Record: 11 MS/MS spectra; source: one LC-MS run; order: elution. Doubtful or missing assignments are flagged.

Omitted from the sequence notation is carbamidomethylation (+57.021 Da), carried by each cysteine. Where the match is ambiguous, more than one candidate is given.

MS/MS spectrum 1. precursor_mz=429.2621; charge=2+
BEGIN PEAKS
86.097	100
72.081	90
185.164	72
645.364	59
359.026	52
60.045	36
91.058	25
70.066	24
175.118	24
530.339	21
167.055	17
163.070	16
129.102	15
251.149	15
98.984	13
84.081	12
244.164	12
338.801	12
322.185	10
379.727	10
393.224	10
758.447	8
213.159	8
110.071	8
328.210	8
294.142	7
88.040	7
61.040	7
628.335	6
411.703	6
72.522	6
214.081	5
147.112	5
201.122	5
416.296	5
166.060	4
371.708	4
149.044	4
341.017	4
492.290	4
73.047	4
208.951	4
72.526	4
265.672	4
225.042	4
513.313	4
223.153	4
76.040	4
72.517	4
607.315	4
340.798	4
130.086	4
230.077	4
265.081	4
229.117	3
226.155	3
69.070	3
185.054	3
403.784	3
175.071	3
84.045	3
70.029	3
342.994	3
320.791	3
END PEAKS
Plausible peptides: {"VIDNLKR": "99%"}
Precursor neutral mass: 856.510 Da
Fragment annotation:
imm L/I 86.097
imm V 72.081
a2 185.164
y5 645.364
y1 175.118
y4 530.339
imm K-NH3 84.081
y6^2 379.727
y6 758.447
b2 213.159
imm D 88.040
y5-NH3 628.335
int. ID-CO 201.122
y3 416.296
y4^2 265.672
y4-NH3 513.313
int. DN 230.077
int. ID 229.117

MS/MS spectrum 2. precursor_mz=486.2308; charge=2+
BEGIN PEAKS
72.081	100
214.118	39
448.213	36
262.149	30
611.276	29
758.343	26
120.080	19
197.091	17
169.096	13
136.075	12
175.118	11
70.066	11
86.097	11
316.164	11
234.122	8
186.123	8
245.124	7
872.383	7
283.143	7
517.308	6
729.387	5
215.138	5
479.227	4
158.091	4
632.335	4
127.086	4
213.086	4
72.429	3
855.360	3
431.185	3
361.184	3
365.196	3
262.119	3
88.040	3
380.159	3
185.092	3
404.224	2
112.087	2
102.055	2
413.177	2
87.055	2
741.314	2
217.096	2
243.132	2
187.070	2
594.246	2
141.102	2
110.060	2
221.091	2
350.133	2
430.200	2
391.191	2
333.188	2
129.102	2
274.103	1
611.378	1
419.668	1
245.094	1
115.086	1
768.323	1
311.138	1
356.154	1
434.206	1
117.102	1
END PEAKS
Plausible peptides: {"VNFYGESR": "99%"}
Precursor neutral mass: 970.447 Da
Fragment annotation:
imm V 72.081
b2 214.118
y4 448.213
y2 262.149
y5 611.276
y6 758.343
imm F 120.080
b2-NH3 197.091
imm Y 136.075
y1 175.118
int. NF-CO 234.122
a2 186.123
y2-NH3 245.124
y7 872.383
int. FY-CO 283.143
y1-NH3 158.091
y7-NH3 855.360
y4-NH3 431.185
b3 361.184
int. NF 262.119
imm R-NH3 112.087
imm E 102.055
imm N 87.055
y6-NH3 741.314
int. GE 187.070
y5-NH3 594.246
int. YG 221.091
int. YGE 350.133
y4-H2O 430.200
y3 391.191
a3 333.188
int. GES 274.103
int. FY 311.138
Further peaks fit a co-eluting peptide: LEPDLASAR, 2+, precursor 486.26. Ions: b2 243.132, y4 404.224, y5 517.308, y6 632.335, y7 729.387

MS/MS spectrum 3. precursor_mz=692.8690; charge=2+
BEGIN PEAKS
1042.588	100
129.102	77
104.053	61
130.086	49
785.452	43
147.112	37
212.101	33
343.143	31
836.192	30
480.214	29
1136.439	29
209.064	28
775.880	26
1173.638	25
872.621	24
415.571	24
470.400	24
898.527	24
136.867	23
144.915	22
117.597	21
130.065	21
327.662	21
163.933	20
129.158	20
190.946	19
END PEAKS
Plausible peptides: {"NPMGSLGSRPGALK": "90%"}
Precursor neutral mass: 1383.723 Da
Fragment annotation:
y11 1042.588
y1-H2O 129.102
imm M 104.053
y1-NH3 130.086
y8 785.452
y1 147.112
b2 212.101
b3 343.143
y12 1173.638
y9 898.527

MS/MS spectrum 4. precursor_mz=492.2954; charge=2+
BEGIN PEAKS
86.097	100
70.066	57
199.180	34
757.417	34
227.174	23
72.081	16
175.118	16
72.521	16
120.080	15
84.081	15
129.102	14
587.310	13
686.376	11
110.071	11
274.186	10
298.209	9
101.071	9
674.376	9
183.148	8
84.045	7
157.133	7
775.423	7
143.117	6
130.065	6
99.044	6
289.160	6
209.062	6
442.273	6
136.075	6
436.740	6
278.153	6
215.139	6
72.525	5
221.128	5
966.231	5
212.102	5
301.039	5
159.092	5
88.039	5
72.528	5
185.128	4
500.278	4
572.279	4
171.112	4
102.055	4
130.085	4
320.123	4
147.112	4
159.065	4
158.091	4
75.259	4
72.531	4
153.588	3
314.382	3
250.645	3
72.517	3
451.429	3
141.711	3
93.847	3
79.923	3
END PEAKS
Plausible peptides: {"LLAVSPEVR": "99%"}
Precursor neutral mass: 982.576 Da
Fragment annotation:
imm L/I 86.097
imm P 70.066
a2 199.180
y7 757.417
b2 227.174
imm V 72.081
y1 175.118
y5 587.310
y6 686.376
y2 274.186
b3 298.209
imm E-H2O 84.045
int. LA-CO 157.133
int. AV-CO 143.117
int. LA 185.128
y4 500.278
int. AV 171.112
imm E 102.055
y1-NH3 158.091
y4^2 250.645

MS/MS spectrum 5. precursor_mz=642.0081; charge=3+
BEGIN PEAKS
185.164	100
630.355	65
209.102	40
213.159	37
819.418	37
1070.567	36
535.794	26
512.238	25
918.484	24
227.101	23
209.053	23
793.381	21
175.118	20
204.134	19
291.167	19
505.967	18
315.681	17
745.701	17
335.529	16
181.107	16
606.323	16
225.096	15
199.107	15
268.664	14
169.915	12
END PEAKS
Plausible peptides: {"LVEEGHQVIVVDNLSSGK as its M+1 isotope": "90%"}
Precursor neutral mass: 1923.002 Da (M+1 peak)
Fragment annotation:
a2 185.164
b2 213.159
y8 819.418
y9 918.484
b7 793.381
y2 204.134
y3 291.167

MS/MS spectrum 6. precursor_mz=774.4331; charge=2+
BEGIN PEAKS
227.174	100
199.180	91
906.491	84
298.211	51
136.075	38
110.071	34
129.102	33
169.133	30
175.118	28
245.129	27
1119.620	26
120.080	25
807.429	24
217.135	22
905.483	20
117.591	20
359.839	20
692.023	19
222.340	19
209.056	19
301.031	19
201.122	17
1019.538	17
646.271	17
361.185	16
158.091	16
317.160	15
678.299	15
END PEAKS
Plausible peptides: {"ILAMGGVVQANVFTK": "90%"}
Precursor neutral mass: 1546.852 Da
Fragment annotation:
b2 227.174
a2 199.180
y8 906.491
b3 298.211
y1-H2O 129.102
y11 1119.620
imm F 120.080
y7 807.429
int. NVF 361.185

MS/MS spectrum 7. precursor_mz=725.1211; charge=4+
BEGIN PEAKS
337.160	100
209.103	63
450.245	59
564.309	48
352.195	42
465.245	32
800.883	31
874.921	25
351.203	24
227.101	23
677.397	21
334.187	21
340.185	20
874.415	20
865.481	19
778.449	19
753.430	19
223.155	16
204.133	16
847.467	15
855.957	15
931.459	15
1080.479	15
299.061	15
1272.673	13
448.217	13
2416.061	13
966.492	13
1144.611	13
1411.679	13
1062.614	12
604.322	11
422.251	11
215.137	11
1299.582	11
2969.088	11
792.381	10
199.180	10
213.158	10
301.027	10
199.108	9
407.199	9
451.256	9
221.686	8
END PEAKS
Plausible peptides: {"AHQIPGVQTCATHQAFLATSTIVNFGK": "99%"}
Precursor neutral mass: 2896.455 Da
Fragment annotation:
b3 337.160
b2 209.103
b4 450.245
y5 564.309
b7^2 352.195
y4 465.245
b15^2 800.883
b16^2 13C 874.921
y3 351.203
y6 677.397
b16^2 874.415
y8 865.481
y7 778.449
y2 204.133
y8-H2O 847.467
y4-NH3 448.217
b18^2 966.492
b6 604.322
a4 422.251
int. TI 215.137
b15-NH3^2 792.381
int. IV 213.158

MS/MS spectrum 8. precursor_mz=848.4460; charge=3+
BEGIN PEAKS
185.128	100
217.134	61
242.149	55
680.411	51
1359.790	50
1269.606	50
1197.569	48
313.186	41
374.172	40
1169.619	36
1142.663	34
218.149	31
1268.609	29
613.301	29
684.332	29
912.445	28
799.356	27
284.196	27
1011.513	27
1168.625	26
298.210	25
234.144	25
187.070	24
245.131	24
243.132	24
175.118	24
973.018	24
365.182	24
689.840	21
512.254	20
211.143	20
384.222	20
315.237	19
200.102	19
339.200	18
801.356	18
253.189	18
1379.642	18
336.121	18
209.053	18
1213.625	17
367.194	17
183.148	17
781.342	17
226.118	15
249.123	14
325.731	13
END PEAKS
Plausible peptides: {"MLEFQSYDGIPHLLRPVITDAK": "60%"}
Precursor neutral mass: 2542.316 Da
Fragment annotation:
a2 217.134
y12^2 680.411
y12 1359.790
b3 374.172
y2 218.149
b2 245.131
Further peaks fit a co-eluting peptide: IALQAGEVIDATFMSK, 2+, precursor 847.44. Ions: b2 185.128, y2 234.144, b3 298.210, y3 365.182, y4 512.254, y5 613.301, y6 684.332, y7 799.356, y8 912.445, y9 1011.513, y11 1197.569, y12 1268.609

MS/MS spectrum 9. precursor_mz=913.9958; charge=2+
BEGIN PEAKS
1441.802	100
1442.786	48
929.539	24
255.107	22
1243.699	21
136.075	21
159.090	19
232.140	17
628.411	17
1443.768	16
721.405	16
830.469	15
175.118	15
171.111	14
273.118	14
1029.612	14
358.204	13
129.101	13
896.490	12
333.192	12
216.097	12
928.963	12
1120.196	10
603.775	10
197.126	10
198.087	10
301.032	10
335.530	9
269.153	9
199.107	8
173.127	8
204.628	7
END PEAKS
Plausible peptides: {"GAGSLPTGSAVVSDVIAIGR": "90%"}
Precursor neutral mass: 1825.977 Da
Fragment annotation:
y15 1441.802
y9 929.539
b4-H2O 255.107
y13 1243.699
y2 232.140
y6 628.411
y15^2 721.405
y8 830.469
y1 175.118
int. AV 171.111
b4 273.118
int. AGS 216.097
int. AGS-H2O 198.087
int. PT 199.107

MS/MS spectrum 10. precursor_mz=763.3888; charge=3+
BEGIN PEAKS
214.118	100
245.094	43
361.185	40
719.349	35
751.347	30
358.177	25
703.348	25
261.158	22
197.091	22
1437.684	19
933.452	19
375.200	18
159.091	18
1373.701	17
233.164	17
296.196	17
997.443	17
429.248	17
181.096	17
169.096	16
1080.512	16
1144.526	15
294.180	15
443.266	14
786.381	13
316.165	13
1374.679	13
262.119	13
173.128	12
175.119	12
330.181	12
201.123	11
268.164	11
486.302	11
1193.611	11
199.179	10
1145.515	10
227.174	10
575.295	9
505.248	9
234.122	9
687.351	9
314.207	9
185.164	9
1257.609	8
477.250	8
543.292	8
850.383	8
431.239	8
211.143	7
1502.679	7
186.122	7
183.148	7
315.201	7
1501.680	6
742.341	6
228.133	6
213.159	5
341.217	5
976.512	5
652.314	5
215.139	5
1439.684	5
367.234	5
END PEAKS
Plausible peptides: {"VNFLLSIPM[Oxidation]LFFM[Oxidation]GAGSHFK": "99%"}
Precursor neutral mass: 2287.145 Da
Fragment annotation:
b2 214.118
b3 361.185
y13-CH4SO^2 719.349
y13^2 751.347
int. IPM[Oxidation] 358.177
y7 703.348
b2-NH3 197.091
y13-CH4SO 1437.684
y9-CH4SO 933.452
int. NFL 375.200
int. LLS-H2O 296.196
y9 997.443
y10 1144.526
y2 294.180
y8-CH4SO 786.381
y11-CH4SO 1193.611
y5 575.295
int. PM[Oxidation]LF 505.248
int. LLS 314.207
y11 1257.609
y8 850.383
y3 431.239
y13 13C 1502.679
a2 186.122
y13 1501.680
y13-H2O^2 742.341
int. PM[Oxidation]LFF 652.314

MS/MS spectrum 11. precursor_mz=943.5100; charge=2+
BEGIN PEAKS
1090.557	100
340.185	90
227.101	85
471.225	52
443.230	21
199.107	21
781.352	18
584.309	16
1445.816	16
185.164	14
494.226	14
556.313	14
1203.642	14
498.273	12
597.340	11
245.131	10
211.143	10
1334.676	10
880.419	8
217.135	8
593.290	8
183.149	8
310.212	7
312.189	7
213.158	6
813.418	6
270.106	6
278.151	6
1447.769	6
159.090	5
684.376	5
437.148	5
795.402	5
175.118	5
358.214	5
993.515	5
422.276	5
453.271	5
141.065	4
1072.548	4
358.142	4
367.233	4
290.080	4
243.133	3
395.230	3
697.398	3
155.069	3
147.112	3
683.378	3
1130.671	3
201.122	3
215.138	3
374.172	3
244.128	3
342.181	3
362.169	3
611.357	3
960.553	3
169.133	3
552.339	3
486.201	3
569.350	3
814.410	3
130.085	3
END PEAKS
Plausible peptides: {"IVPEIMIPLVGMVSEMK": "99%"}
Precursor neutral mass: 1885.005 Da
Fragment annotation:
y10 1090.557
int. PEI 340.185
int. PEIM 471.225
y7 781.352
int. PEIMI 584.309
a2 185.164
y4 494.226
y11 1203.642
int. PLVGM 498.273
int. PLVGMV 597.340
y12 1334.676
y8 880.419
y5 593.290
b3 310.212
b2 213.158
y2 278.151
y13 1447.769
int. IMI 358.214
y9 993.515
y10-H2O 1072.548
int. PLVG 367.233
y1 147.112
b6 683.378
int. EIM 374.172
int. MIP 342.181
b5 552.339
y1-NH3 130.085

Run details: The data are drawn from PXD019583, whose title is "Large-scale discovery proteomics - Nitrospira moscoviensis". The sample derives from Nitrospira moscoviensis. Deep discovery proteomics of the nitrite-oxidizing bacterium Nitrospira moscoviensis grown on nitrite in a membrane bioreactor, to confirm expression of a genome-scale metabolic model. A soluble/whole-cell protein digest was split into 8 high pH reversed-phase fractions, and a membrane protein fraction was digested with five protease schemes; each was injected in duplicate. Sample conditions: run type: fraction series; strain: M-1; genome: NZ_CP011801.1; material: cells; medium: NOB mineral salts medium with nitrite; setting: membrane bioreactor, steady state; extract: soluble protein fraction, high pH reversed-phase fractionated; fraction: high pH fraction 8. The enzyme used for digestion was trypsin. Mass spectrometer used: Q Exactive.